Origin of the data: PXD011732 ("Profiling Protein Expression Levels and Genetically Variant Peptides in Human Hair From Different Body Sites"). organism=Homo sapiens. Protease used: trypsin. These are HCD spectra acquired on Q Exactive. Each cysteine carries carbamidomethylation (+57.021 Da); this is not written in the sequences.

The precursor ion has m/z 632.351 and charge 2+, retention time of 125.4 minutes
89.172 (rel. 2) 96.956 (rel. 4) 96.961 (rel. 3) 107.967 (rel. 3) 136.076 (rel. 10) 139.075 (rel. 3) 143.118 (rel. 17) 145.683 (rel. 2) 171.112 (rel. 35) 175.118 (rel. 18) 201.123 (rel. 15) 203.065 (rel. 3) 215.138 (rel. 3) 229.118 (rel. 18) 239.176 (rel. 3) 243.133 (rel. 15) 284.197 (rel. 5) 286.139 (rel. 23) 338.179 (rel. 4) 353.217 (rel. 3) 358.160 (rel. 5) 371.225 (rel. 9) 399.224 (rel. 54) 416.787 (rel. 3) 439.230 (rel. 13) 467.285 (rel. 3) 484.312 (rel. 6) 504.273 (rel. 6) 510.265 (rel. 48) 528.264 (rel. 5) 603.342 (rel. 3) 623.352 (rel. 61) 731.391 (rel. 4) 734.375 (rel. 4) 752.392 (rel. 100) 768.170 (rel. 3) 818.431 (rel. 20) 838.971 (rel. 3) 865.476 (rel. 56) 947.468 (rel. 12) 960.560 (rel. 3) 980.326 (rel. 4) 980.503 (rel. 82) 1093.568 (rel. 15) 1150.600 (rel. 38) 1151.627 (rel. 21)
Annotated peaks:
mz,ion
175.12,y1
338.18,y2
439.23,y3
510.27,y4
623.35,y5
752.39,y6
865.48,y7
980.50,y8
1150.60,y10
171.11,b2
284.20,b3
399.22,b4
734.38,y6-H2O
143.12,a2
371.23,a4
201.12,int LD-CO
215.14,int IE-CO
229.12,int LD
243.13,int IE
286.14,int GLD
358.16,int DIE
136.08,Y immonium
ID: LGLDIEIATYR 0.99
Modifications: none; Elemental formula: C57H94N14O18; Theoretical neutral mass: 1262.6871 Da; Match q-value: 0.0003; Measured neutral mass: 1262.687 Da; Order not shown by the fragments: none